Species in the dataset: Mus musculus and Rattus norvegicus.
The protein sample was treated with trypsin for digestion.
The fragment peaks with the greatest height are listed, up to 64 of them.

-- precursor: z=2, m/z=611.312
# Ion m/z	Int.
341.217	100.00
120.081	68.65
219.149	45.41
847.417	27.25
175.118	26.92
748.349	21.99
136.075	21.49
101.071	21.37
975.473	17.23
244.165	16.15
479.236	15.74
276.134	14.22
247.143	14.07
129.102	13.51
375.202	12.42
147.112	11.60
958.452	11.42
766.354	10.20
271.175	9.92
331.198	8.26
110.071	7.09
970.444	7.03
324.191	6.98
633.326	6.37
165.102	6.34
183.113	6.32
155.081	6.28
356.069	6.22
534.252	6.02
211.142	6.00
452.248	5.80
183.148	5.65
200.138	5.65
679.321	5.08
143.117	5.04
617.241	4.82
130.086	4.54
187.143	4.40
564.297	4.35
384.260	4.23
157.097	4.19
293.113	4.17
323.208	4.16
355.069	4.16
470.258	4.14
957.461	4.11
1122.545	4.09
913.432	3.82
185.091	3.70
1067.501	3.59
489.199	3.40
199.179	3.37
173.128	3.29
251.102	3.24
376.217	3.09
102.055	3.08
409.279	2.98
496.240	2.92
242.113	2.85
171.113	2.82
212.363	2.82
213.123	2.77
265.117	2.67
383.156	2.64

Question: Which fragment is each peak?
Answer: y1 at 147.112; y2 at 244.165; y3 at 341.217; y4 at 470.258; y5 at 633.326; y6 at 748.349; y7 at 847.417; y8 at 975.473; y9 at 1122.545; b2 at 247.143; b3 at 375.202; y1-H2O at 129.102; y1-NH3 at 130.086; y3-H2O at 323.208; y3-NH3 at 324.191; y4-H2O at 452.248; y8-H2O at 957.461; y8-NH3 at 958.452; y8-H2O 2+ at 479.236; a2 at 219.149; internal-YE-CO at 265.117; internal-FQ at 276.134; internal-YE at 293.113; imm(Q) at 101.071; imm(E) at 102.055; imm(F) at 120.081; imm(Y) at 136.075

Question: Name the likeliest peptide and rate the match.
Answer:
#1 VFQVDYEPPK [firm, 99%]

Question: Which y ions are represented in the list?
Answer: y1, y2, y3, y4, y5, y6, y7, y8 and y9.